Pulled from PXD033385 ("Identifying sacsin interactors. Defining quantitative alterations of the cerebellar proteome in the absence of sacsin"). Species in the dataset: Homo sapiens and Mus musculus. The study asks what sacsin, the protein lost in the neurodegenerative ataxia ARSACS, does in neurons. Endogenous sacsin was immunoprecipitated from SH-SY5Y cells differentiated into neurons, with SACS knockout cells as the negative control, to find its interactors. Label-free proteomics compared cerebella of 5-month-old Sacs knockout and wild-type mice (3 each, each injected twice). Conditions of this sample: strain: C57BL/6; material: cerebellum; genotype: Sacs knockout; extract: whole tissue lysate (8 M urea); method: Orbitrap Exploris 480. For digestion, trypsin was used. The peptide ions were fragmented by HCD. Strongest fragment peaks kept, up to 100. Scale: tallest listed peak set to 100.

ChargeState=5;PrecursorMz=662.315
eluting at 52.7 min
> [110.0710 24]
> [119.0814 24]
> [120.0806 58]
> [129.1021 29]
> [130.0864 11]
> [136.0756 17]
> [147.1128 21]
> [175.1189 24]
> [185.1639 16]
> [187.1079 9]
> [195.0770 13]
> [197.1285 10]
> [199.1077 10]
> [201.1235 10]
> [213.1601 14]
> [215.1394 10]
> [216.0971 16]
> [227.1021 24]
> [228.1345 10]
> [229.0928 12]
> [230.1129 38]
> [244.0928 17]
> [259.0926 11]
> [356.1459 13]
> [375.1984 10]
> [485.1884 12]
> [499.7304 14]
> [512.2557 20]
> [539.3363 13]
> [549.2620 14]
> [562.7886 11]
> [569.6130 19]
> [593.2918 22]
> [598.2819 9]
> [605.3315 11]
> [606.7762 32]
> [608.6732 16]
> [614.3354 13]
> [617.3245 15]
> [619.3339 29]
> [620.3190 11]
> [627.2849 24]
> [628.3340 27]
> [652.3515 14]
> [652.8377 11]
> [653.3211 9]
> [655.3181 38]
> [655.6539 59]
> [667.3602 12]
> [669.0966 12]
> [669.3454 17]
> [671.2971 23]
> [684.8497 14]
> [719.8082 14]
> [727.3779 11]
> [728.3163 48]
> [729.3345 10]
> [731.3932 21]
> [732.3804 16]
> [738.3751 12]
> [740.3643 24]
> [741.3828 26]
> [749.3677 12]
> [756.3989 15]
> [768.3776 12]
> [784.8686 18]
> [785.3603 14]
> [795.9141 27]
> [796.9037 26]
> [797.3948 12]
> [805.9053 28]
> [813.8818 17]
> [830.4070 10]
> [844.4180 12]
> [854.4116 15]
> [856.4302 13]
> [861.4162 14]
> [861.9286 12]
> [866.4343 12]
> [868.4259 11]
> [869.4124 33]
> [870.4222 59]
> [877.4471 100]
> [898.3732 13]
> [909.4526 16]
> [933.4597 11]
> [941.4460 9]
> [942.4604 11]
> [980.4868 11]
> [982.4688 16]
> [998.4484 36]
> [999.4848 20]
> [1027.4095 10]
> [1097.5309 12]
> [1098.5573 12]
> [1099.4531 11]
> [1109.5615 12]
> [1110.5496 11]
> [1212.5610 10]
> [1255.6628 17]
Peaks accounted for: 175.1189 [y1 +R], 375.1984 [y3 +AE], 512.2557 [y4 +H], 627.2849 [y5 +D], 740.3643 [y6 +I], 869.4124 [y7 +E], 998.4484 [y8 +E], 499.7304 [y8++], 1097.5309 [y9 +V], 549.2620 [y9++], 1212.5610 [y10 +D], 606.7762 [y10++], 671.2971 [y11++ +E], 728.3163 [y12++ +N], 784.8686 [y13++ +L], 628.3340 [b6], 756.3989 [b7 +Q], 1255.6628 [b11], 741.3828 [b13++ +PE], 805.9053 [b14++ +E], 870.4222 [b15++ +E], 719.8082 [y12-NH3++], 562.7886 [b10-H2O++], 619.3339 [b11-H2O++], 732.3804 [b13-H2O++], 796.9037 [b14-H2O++], 797.3948 [b14-NH3++], 861.4162 [b15-H2O++], 230.1129 [a3], 356.1459 [internal-PEE], 485.1884 [internal-PEEE], 110.0710 [Imm-H]
Suggested sequence: EAGRLTQKEEIPEEELNEDVEEIDHAER
Match probability: 0.99
Close rivals: none in contention
Measured neutral mass: 3306.539 Da